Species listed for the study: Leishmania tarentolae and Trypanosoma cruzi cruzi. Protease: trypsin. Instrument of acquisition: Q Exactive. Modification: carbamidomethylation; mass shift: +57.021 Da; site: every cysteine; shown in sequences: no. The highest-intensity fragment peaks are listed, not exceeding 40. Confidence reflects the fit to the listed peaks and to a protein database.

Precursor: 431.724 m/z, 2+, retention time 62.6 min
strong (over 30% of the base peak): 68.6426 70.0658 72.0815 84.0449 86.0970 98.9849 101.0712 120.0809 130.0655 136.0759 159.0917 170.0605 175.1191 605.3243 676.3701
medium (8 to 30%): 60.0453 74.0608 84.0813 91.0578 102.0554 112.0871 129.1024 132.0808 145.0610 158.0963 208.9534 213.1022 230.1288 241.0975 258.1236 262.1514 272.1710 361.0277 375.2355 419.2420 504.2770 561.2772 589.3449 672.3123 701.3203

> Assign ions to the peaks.
60.0453,S immonium
74.0608,T immonium
84.0449,E-H2O immonium
86.0970,L/I immonium
102.0554,E immonium
112.0871,R-NH3 immonium
159.0917,W immonium
175.1191,y1+
230.1288,a2+
258.1236,b2+
262.1514,y2+
375.2355,y3+
504.2770,y4+
605.3243,y5+

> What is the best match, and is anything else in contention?
WATELSR
ID confidence: firm